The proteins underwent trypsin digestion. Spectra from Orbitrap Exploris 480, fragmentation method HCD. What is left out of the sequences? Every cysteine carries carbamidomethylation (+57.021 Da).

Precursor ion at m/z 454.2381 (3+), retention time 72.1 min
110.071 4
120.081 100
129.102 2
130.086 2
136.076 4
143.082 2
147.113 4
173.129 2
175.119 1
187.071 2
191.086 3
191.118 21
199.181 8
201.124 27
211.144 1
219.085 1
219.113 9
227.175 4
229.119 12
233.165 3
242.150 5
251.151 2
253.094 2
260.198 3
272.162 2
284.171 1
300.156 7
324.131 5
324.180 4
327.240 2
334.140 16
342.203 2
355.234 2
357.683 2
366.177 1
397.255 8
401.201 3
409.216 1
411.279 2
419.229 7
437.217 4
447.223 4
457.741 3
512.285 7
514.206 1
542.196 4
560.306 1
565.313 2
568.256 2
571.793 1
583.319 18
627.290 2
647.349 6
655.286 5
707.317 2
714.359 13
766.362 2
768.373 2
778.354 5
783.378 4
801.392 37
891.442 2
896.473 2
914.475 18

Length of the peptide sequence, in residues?
Residue count: 12.

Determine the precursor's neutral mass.
1359.692 Da, calculated as (m/z − 1.00728) × 3.

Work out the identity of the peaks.
y1: 147.113
y2: 260.198
y3: 397.255
y4: 512.285
y5: 583.319
y6: 714.359
y6^2: 357.683
y7: 801.392
y7^2: 401.201
y8: 914.475
y8^2: 457.741
y10^2: 571.793
b2: 219.113
b3: 334.140
b4: 447.223
b5: 560.306
y1-H2O: 129.102
y1-NH3: 130.086
y5-H2O: 565.313
y7-H2O: 783.378
y8-H2O: 896.473
a2: 191.118
a4: 419.229
int LS-CO: 173.129
int AD: 187.071
int IL-CO: 199.181
int LS: 201.124
int IL: 227.175
int DI: 229.119
int HL: 251.151
int DH: 253.094
int ADI: 300.156
int ADH: 324.131
int DIL: 342.203
int DHL: 366.177
int ADHL: 437.217
Imm-H: 110.071
Imm-F: 120.081

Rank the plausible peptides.
FADILSMADHLK (0.99)

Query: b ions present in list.
b2, b3, b4 and b5.